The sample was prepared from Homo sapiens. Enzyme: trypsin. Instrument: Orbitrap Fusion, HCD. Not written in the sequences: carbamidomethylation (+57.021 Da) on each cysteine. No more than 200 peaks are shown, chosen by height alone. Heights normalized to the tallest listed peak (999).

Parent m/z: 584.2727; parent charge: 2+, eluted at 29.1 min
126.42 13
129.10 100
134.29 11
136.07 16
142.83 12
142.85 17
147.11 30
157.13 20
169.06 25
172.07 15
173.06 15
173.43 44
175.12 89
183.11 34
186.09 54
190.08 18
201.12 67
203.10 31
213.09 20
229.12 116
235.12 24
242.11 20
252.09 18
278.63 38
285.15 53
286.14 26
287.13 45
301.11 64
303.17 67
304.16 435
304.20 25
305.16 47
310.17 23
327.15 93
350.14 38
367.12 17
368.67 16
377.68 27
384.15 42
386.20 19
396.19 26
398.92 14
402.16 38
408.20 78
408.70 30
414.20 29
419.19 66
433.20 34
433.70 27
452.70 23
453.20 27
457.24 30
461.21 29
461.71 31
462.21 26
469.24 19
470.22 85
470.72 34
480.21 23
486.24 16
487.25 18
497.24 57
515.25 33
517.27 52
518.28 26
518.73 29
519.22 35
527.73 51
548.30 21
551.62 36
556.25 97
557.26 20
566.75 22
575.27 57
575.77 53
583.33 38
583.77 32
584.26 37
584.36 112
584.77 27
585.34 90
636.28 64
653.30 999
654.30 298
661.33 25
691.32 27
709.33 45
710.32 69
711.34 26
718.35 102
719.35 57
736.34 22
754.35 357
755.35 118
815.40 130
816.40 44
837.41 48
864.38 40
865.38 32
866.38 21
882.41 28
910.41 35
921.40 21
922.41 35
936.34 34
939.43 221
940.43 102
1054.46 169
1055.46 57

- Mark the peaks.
  y1 +R at 175.12; y2 +E at 304.16; y3 +D at 419.19; y4 +H at 556.25; y5 +P at 653.30; y5++ at 327.15; y6 +T at 754.35; y6++ at 377.68; y7 +Q at 882.41; y8 +G at 939.43; y8++ at 470.22; y9 +D at 1054.46; y9++ at 527.73; b2 +LD at 229.12; b3 +G at 286.14; b4 +Q at 414.20; b5 +T at 515.25; b8 +PHD at 864.38; y2-NH3 at 287.13; y3-NH3 at 402.16; y5-NH3 at 636.28; y6-H2O at 736.34; y6-H2O++ at 368.67; y7-NH3++ at 433.20; y8-H2O at 921.40; y8-NH3 at 922.41; y8-H2O++ at 461.21; y8-NH3++ at 461.71; y9-H2O++ at 518.73; y9-NH3++ at 519.22; b4-H2O at 396.19; b5-H2O at 497.24; a2 at 201.12; a4 at 386.20; a5 at 487.25; prec-H2O++ at 575.27; int(DG) at 173.06; int(GQ) at 186.09; int(PH) at 235.12; int(DGQ) at 301.11; int(PHD) at 350.14; y2 iso1 at 305.16; y7-NH3++ iso1 at 433.70; y8-NH3++ iso1 at 462.21; y8++ iso1 at 470.72; prec-H2O++ iso1 at 575.77; y5 iso1 at 654.30; y6 iso1 at 755.35; b8 iso1 at 865.38; b8 iso2 at 866.38; y8 iso1 at 940.43; y9 iso1 at 1055.46

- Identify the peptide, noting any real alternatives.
  - LDGQTPHDER: 0.99

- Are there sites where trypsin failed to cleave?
  No missed cleavages.

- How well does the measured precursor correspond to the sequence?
  Calculated m/z: 584.2731; error: -0.7 ppm.

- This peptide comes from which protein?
  SWI/SNF-related matrix-associated actin-dependent regulator of chromatin subfamily A member 5 (SMARCA5, O60264), residues 529 to 538.